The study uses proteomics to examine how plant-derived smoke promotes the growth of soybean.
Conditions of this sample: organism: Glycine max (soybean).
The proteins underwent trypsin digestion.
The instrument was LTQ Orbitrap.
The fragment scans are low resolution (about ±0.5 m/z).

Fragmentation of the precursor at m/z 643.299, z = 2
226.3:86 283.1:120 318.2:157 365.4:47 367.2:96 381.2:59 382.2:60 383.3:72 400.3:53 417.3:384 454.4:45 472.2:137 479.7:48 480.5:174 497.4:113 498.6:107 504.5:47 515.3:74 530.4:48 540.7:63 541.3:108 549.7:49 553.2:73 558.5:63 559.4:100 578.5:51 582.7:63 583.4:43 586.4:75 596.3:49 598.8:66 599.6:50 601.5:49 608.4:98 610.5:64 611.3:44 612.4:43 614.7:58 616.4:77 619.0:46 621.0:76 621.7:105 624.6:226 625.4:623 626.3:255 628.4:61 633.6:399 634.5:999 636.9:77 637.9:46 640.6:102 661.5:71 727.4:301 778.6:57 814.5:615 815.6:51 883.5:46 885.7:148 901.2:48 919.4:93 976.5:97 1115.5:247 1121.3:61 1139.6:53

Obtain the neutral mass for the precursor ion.
1284.583 Da. Working: subtract the proton mass 1.00728 from the m/z, then multiply by 2.

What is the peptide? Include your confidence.
VADDASSSSVGYK
Estimated probability: 0.99

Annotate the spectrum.
634.5 → precursor-H2O++
814.5 → y8
727.4 → y7
1115.5 → y11
885.7 → y9
472.2 → b5
541.3 → b6-H2O
640.6 → y6
559.4 → b6
976.5 → b11
367.2 → y3
919.4 → b10
553.2 → y5
383.3 → b4-H2O
558.5 → y11++
628.4 → b7-H2O
1139.6 → b12
815.6 → y8 M+1
454.4 → b5-H2O